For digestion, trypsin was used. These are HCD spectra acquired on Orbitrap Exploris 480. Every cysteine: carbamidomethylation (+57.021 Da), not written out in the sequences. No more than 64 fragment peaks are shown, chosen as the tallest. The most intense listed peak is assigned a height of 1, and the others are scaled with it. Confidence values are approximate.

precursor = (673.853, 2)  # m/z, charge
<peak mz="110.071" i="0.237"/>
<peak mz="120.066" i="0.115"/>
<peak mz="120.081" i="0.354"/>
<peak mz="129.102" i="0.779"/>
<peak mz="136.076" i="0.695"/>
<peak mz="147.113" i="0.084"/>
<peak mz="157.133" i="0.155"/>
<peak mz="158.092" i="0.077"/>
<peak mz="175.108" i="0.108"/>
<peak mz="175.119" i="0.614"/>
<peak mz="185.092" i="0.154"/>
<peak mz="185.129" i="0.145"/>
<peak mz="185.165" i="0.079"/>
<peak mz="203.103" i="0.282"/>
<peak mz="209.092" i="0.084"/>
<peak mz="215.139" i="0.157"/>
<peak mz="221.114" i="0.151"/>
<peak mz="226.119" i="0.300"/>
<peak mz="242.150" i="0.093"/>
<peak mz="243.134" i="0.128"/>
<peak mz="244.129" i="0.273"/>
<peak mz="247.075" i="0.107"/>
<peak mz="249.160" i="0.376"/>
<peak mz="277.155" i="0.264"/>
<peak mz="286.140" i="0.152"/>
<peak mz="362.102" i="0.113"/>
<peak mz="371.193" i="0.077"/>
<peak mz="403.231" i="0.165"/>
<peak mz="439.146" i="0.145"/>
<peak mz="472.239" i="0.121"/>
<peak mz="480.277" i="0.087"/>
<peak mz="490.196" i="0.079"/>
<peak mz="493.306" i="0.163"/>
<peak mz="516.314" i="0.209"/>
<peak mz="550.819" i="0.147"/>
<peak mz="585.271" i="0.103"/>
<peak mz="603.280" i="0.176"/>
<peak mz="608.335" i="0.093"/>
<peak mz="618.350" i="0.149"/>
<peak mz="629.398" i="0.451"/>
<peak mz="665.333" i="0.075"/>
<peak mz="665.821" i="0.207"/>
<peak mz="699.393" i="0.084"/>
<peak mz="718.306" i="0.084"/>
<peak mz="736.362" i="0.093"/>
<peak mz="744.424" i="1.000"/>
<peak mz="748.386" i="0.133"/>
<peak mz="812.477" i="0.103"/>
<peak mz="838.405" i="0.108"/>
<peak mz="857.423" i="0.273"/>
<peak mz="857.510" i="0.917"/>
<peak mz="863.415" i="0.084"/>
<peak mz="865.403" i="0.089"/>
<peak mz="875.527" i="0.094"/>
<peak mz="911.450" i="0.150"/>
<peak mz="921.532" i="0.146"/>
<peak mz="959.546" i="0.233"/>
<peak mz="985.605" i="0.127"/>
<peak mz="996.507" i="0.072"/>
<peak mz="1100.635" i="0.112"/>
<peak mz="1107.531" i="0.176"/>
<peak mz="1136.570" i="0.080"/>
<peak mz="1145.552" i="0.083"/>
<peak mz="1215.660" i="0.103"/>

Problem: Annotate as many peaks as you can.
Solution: 158.092 = y1-NH3, 175.119 = y1, 247.075 = b2, 362.102 = b3, 403.231 = y3, 472.239 = int. DDKL, 490.196 = b4, 493.306 = y8++, 516.314 = y4, 550.819 = y9++, 585.271 = b5-H2O, 603.280 = b5, 608.335 = y10++, 629.398 = y5, 718.306 = b6, 744.424 = y6, 857.510 = y7, 985.605 = y8, 1100.635 = y9, 1215.660 = y10

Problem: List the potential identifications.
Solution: MDDKLDLILDR, 0.99
Probable second peptide in the scan: LQEIEGLEFDR, 2+, precursor 674.84. Ions: 242.150 = b2, 371.193 = b3, 736.362 = y6, 865.403 = y7, 1107.531 = y9